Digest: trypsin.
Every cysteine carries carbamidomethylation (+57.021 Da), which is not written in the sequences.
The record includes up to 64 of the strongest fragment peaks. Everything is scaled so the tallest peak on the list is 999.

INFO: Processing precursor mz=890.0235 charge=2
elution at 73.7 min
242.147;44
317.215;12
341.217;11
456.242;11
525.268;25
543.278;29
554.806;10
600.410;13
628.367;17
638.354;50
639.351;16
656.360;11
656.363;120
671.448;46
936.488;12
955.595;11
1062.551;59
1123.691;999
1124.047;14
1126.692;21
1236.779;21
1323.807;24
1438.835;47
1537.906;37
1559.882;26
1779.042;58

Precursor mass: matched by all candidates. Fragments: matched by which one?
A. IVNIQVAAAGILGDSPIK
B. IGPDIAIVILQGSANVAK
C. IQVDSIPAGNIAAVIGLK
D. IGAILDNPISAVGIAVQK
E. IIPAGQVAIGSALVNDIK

The answer is C.

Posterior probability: 99%
Fragment annotation:
242.147	b2
317.215	y3
341.217	b3
456.242	b4
525.268	b5-H2O
543.278	b5
600.410	y6
628.367	a6
638.354	b6-H2O
639.351	b6-H2O iso1
656.360	b6
671.448	y7
955.595	y10
1123.691	y12
1236.779	y13
1323.807	y14
1438.835	y15
1537.906	y16
1779.042	precursor